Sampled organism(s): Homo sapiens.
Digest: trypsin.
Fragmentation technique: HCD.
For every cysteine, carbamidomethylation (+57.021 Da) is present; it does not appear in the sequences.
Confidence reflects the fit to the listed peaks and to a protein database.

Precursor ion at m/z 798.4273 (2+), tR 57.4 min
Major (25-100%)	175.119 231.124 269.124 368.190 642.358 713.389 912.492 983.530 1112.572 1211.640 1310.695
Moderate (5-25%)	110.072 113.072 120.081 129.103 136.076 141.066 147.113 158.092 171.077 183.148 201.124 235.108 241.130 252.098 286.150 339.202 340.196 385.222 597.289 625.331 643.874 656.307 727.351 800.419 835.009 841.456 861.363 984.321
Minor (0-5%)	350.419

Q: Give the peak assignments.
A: 158.092 -> y1-NH3; 175.119 -> y1; 269.124 -> b2-NH3; 286.150 -> b2; 339.202 -> int PIQ; 368.190 -> b3-NH3; 385.222 -> b3; 625.331 -> y5-NH3; 642.358 -> y5; 713.389 -> y6; 841.456 -> y7; 912.492 -> y8; 983.530 -> y9; 1112.572 -> y10; 1211.640 -> y11; 1310.695 -> y12

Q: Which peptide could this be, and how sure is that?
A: R(cit)QVVEAAQAPIQER (almost certain, 98%)

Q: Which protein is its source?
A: Ladinin-1 (LAD1, O00515), residues 99 to 112.

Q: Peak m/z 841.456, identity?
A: m/z 841.456 represents y7, namely the last 7 residues (QAPIQER), charge 1+.